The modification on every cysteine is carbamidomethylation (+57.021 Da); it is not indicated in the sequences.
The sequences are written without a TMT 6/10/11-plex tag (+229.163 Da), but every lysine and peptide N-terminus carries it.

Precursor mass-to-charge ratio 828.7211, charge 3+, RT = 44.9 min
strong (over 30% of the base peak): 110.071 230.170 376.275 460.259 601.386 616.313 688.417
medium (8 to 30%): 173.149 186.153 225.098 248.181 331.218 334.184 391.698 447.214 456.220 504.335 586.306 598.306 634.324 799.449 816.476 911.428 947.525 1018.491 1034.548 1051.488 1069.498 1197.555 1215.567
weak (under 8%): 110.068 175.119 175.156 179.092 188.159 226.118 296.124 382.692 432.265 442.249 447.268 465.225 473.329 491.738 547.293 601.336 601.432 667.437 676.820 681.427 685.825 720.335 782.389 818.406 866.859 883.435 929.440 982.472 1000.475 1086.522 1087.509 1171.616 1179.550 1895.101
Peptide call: TESSPSEAS(ph)QHSMQSPQK
How sure: medium, 70%
Also possible: TESSPS(ph)EASQHSMQSPQK [very low, 25%]
Explained peaks, taking the likeliest candidate: 110.071 imm(H) | 225.098 internal-HS | 226.118 internal-PQ | 230.170 whole tag | 331.218 b1 | 376.275 y1 | 432.265 a2 | 442.249 b2-H2O | 460.259 b2 | 504.335 y2 | 547.293 b3 | 586.306 y8^2 | 601.386 y3 | 616.313 b4-H2O | 634.324 b4 | 676.820 b11-H3PO4^2 | 688.417 y4 | 720.335 b12-H3PO4^2 | 799.449 y5-NH3 | 816.476 y5 | 818.406 b6 | 929.440 b7-H2O | 947.525 y6 | 1000.475 b8-H2O | 1018.491 b8 | 1034.548 y7 | 1087.509 b9-H3PO4 | 1171.616 y8 | 1215.567 b10-H3PO4

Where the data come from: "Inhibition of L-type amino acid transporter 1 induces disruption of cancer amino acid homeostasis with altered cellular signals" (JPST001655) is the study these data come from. The sample was taken from Homo sapiens. The protein sample was treated with trypsin for digestion. Instrument = Q Exactive.